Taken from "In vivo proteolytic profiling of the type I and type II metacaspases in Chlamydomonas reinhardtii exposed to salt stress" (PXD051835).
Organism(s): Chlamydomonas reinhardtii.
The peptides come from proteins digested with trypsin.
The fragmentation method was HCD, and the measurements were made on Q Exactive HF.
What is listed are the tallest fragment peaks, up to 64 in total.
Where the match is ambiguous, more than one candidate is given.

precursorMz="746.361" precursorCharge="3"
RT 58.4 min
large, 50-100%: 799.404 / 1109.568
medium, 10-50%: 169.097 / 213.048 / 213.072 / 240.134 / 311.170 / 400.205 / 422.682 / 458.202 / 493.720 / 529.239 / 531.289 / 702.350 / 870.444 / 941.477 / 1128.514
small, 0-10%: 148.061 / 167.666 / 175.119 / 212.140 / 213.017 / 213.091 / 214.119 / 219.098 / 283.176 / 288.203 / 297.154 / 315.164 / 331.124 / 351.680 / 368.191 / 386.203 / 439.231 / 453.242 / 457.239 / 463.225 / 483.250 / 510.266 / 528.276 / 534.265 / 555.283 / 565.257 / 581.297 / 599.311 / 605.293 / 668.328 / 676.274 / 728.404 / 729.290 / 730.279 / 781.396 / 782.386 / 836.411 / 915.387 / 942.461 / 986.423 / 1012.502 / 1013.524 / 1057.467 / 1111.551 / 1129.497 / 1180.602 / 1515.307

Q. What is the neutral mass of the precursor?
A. Multiplying (m/z − 1.00728) by 3 gives a neutral mass of 2236.061 Da.

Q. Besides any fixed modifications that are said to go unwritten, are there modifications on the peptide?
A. Yes, it carries oxidation on M1.

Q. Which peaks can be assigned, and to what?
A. 175.119 is y1, 463.225 is y5, 534.265 is y6, 605.293 is y7, 702.350 is y8, 351.680 is y8++, 799.404 is y9, 400.205 is y9++, 870.444 is y10, 941.477 is y11, 1012.502 is y12, 1109.568 is y13, 555.283 is y13++, 1180.602 is y14, 781.396 is y19++, 676.274 is b8, 915.387 is b11, 986.423 is b12, 1057.467 is b13, 1128.514 is b14, 782.386 is y9-NH3, 729.290 is b9-H2O, 730.279 is b9-NH3, 169.097 is int AP, 214.119 is int AAA, 240.134 is int AAP, 297.154 is int GAAP, 311.170 is int AAPA

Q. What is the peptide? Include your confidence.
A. M[Oxidation]AGGQSGAAPAAAAPAAAPPAAGSSGR
Match probability: 0.99

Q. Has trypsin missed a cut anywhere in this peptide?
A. No.

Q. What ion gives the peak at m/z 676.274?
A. Peak m/z 676.274 -> b8: the first 8 residues (MAGGQSGA), charge 1+.

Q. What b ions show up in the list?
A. b8, b11, b12, b13 and b14.